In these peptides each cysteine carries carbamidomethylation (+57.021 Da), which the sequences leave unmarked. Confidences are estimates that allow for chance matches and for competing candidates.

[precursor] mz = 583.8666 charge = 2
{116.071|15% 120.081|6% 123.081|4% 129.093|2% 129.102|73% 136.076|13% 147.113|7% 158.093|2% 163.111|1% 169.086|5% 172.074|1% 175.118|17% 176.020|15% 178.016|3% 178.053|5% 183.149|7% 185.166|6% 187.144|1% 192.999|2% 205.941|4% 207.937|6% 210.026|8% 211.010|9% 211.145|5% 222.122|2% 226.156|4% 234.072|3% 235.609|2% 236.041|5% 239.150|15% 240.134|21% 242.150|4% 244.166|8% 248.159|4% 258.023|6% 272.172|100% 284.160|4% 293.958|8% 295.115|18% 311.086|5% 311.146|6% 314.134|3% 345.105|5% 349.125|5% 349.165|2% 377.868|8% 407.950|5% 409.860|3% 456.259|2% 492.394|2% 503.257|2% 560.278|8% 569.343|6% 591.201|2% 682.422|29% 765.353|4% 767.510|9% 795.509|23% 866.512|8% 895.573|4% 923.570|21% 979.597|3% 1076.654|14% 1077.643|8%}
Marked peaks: 116.07 = y1 +P, 244.17 = y2 +K, 456.26 = b4, 569.34 = b5 +L, 682.42 = b6 +L, 795.51 = b7 +I, 923.57 = b8 +Q, 226.16 = y2-H2O, 239.15 = b2-NH3, 895.57 = a8
Likeliest peptide: RVAELLIQKP
Confidence: 0.98
Modified residues: none
Calculated monoisotopic mass: 1165.7183 Da
Explained intensity: 21%
Bonds covered: 6 of 9
Observed mass: 1165.719 Da
Order taken from the database: R1-E4

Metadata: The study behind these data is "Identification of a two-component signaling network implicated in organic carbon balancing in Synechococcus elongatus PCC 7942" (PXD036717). Sampled organism(s): Synechococcus elongatus PCC 7942 = FACHB-805. The sample: strain: PCC 7942; material: cells; genotype: sucrose export strain (CscB-SPS); extract: streptavidin-enriched biotinylated proteins; comparison: ManS-APEX2 bait versus parent strain without fusion. Enzyme used for proteolysis: trypsin. Recorded on Q Exactive. Where isotope peaks gave a fragment's charge, it was converted to its singly charged m/z.